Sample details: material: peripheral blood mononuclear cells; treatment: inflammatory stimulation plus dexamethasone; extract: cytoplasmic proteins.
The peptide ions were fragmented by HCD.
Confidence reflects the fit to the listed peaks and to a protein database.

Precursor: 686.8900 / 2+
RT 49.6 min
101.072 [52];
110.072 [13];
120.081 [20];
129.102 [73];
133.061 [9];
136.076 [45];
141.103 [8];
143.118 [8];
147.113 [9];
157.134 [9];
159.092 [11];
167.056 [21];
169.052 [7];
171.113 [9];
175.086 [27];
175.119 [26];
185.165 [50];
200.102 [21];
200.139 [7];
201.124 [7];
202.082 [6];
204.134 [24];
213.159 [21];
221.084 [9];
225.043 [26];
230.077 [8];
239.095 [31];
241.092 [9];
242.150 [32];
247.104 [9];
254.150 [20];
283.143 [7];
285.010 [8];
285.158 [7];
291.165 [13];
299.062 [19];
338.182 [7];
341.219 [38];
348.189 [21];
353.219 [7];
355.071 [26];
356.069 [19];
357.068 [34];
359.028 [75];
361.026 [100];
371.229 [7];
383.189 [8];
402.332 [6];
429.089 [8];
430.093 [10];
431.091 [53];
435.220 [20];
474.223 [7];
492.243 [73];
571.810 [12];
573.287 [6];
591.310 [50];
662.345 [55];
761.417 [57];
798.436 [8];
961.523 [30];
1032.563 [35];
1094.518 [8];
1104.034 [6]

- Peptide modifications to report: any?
  The answer is no.

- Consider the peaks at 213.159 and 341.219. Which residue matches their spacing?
  Measured gap 128.060 versus residue mass 128.059: a match to glutamine (Q).

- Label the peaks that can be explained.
  101.072,imm. Q
185.165,a2
202.082,internal-GSG
204.134,y2
213.159,b2
291.165,y3
341.219,b3
348.189,y4
371.229,internal-ATVV
435.220,y5
474.223,y6-H2O
492.243,y6
571.810,y13-H2O²⁺
591.310,y7
662.345,y8
761.417,y9
961.523,y11
1032.563,y12

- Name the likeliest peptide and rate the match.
  VLQATVVAVGSGSKG (0.90)

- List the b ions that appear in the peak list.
  b2 and b3.

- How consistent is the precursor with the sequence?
  Theory gives m/z 686.8934; the error is then -4.9 ppm.

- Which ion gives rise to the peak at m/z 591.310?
  The signal at m/z 591.310 corresponds to y7, namely the last 7 residues (VGSGSKG), charge 1+.

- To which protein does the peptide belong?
  10 kDa heat shock protein, mitochondrial (HSPE1, P61604), residues 41 to 55.